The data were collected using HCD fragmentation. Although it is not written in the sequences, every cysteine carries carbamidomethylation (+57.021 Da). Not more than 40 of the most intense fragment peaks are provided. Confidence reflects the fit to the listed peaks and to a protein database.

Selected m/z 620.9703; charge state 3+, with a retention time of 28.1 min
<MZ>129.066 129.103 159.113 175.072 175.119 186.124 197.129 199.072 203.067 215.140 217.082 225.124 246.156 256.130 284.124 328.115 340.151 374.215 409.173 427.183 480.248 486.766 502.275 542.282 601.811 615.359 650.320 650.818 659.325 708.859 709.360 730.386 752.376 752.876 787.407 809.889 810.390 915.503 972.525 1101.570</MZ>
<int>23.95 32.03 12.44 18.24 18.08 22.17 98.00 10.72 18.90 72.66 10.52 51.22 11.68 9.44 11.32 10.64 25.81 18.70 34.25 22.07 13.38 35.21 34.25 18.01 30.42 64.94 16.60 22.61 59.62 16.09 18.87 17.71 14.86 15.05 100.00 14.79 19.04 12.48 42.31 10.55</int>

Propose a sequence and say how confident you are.
1. EIDSVDTEGKGDIQQAR, confident, 99%

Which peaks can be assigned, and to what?
175.119 = y_1; 246.156 = y_2; 374.215 = y_3; 502.275 = y_4; 615.359 = y_5; 730.386 = y_6; 787.407 = y_7; 915.503 = y_8; 972.525 = y_9; 486.766 = y_9(2+); 1101.570 = y_10; 601.811 = y_11(2+); 659.325 = y_12(2+); 708.859 = y_13(2+); 752.376 = y_14(2+); 809.889 = y_15(2+); 542.282 = y_10-H2O(2+); 650.320 = y_12-H2O(2+); 225.124 = b_2-H2O; 340.151 = b_3-H2O; 427.183 = b_4-H2O; 215.140 = a_2; 175.072 = internal-DS-CO; 186.124 = internal-GK; 199.072 = internal-DT-H2O; 203.067 = internal-DS; 217.082 = internal-DT; 650.818 = y_12-H2O(2+) 13C; 709.360 = y_13(2+) 13C; 752.876 = y_14(2+) 13C; 810.390 = y_15(2+) 13C

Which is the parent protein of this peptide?
BAG family molecular chaperone regulator 5 (BAG5, Q9UL15), residues 52 to 68.

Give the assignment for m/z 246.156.
mz=246.156; ion=y_2; description=the last 2 residues (AR), charge 1+

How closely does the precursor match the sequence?
With a calculated m/z of 620.9693, the error comes to +1.6 ppm.

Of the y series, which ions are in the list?
y1, y2, y3, y4, y5, y6, y7, y8, y9, y10, y11, y12, y13, y14 and y15.